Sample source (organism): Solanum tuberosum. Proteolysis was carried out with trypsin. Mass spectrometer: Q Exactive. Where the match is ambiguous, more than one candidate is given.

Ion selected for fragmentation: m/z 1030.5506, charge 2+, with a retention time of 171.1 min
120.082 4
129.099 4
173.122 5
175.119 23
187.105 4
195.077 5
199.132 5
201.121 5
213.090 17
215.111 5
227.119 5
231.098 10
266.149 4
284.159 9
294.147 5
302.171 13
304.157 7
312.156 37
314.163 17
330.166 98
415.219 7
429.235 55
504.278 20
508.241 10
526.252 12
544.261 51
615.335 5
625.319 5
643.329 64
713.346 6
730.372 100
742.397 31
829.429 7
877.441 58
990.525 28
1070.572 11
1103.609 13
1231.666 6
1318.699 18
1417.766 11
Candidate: (ac)-STVVDVVSQLLFPESIER
Est. probability: 0.99
Modifications: acetylation on the N-terminus
Monoisotopic mass: 2059.0837 Da
Error: +1.4 ppm
Bonds covered: 13 of 17
Precursor neutral mass: 2059.087 Da
Fragment assignments:
120.082 4 imm(F)
129.099 4 ?
173.122 5 ?
175.119 23 y1
187.105 4 ?
195.077 5 ?
199.132 5 ?
201.121 5 ?
213.090 17 ?
215.111 5 ?
227.119 5 ?
231.098 10 b2
266.149 4 ?
284.159 9 ?
294.147 5 ?
302.171 13 a3
304.157 7 ?
312.156 37 b3-H2O
314.163 17 ?
330.166 98 b3
415.219 7 int TVVD
429.235 55 b4
504.278 20 y4
508.241 10 ?
526.252 12 b5-H2O
544.261 51 b5
615.335 5 a6
625.319 5 b6-H2O
643.329 64 b6
713.346 6 y6-NH3
730.372 100 y6
742.397 31 b7
829.429 7 b8
877.441 58 y7
990.525 28 y8
1070.572 11 b10
1103.609 13 y9
1231.666 6 y10
1318.699 18 y11
1417.766 11 y12